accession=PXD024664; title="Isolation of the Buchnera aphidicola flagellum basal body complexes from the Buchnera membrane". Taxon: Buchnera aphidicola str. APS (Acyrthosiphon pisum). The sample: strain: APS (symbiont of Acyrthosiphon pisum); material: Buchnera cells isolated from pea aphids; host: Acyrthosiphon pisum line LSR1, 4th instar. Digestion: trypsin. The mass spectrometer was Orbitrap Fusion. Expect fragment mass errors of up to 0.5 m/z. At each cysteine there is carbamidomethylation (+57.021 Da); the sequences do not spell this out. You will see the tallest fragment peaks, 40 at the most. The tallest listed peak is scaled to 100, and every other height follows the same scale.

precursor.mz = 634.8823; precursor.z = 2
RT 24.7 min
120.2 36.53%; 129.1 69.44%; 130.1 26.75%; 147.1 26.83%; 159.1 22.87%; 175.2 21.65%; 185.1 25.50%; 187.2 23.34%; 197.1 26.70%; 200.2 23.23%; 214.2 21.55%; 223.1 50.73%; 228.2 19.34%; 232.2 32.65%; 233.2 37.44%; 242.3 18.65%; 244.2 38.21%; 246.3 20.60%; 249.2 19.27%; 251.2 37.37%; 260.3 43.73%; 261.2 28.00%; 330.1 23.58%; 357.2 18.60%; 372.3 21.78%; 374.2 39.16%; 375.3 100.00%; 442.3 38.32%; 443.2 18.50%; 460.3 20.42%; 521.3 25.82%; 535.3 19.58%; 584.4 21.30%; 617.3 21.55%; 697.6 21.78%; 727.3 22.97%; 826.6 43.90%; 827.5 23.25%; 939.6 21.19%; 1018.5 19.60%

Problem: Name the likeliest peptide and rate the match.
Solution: NSQLEILVKPK
Certainty: very strong

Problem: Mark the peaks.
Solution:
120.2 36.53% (none); 129.1 69.44% (y1-H2O); 130.1 26.75% (none); 147.1 26.83% (y1); 159.1 22.87% (none); 175.2 21.65% (none); 185.1 25.50% (b2-NH3); 187.2 23.34% (none); 197.1 26.70% (none); 200.2 23.23% (none); 214.2 21.55% (none); 223.1 50.73% (none); 228.2 19.34% (none); 232.2 32.65% (none); 233.2 37.44% (none); 242.3 18.65% (none); 244.2 38.21% (y2); 246.3 20.60% (none); 249.2 19.27% (none); 251.2 37.37% (none); 260.3 43.73% (none); 261.2 28.00% (none); 330.1 23.58% (b3); 357.2 18.60% (none); 372.3 21.78% (y3); 374.2 39.16% (none); 375.3 100.00% (none); 442.3 38.32% (none); 443.2 18.50% (b4); 460.3 20.42% (none); 521.3 25.82% (none); 535.3 19.58% (none); 584.4 21.30% (y5); 617.3 21.55% (none); 697.6 21.78% (y6); 727.3 22.97% (none); 826.6 43.90% (y7); 827.5 23.25% (y7 M+1); 939.6 21.19% (y8); 1018.5 19.60% (none)

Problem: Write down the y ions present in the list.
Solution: y1, y2, y3, y5, y6, y7 and y8.

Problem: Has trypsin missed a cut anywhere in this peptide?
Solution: Zero.